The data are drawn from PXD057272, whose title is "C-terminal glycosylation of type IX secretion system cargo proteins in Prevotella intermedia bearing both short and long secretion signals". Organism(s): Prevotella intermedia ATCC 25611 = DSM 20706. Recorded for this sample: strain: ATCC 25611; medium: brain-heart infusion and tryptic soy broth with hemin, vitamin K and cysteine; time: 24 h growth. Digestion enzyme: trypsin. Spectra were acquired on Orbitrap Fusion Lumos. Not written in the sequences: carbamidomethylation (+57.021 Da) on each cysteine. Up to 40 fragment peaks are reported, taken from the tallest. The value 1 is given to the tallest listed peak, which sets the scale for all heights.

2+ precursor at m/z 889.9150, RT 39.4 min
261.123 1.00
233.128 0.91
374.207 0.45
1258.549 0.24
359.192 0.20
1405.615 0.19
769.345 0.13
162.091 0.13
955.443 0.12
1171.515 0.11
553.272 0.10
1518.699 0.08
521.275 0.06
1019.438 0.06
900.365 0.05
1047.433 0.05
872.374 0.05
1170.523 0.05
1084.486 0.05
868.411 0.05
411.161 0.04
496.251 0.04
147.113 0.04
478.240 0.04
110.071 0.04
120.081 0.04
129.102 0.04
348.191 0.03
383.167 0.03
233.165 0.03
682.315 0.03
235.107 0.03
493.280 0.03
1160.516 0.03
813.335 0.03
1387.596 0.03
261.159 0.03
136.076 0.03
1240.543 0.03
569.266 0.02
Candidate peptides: {"[Delta:H(2)C(2)]-AYLFSSESVSEGHPDK": 0.85}
Modified residues: an acetaldehyde adduct on the N-terminus
Precursor mass error: -0.3 ppm
Precursor neutral mass: 1777.815 Da
Order not shown by the fragments: A1-Y2, P14-D15
Explained peaks: imm. H at 110.071 | imm. F at 120.081 | y1-H2O at 129.102 | imm. Y at 136.076 | y1 at 147.113 | a2 at 233.128 | int. LF-CO at 233.165 | int. FS at 235.107 | b2 at 261.123 | int. LF at 261.159 | int. LFS at 348.191 | y3 at 359.192 | b3 at 374.207 | int. SEGH at 411.161 | y4-H2O at 478.240 | a4 at 493.280 | y4 at 496.251 | b4 at 521.275 | y5 at 553.272 | y6 at 682.315 | y7 at 769.345 | y8 at 868.411 | y9 at 955.443 | y10 at 1084.486 | y11 at 1171.515 | y12-H2O at 1240.543 | y12 at 1258.549 | y13-H2O at 1387.596 | y13 at 1405.615 | y14 at 1518.699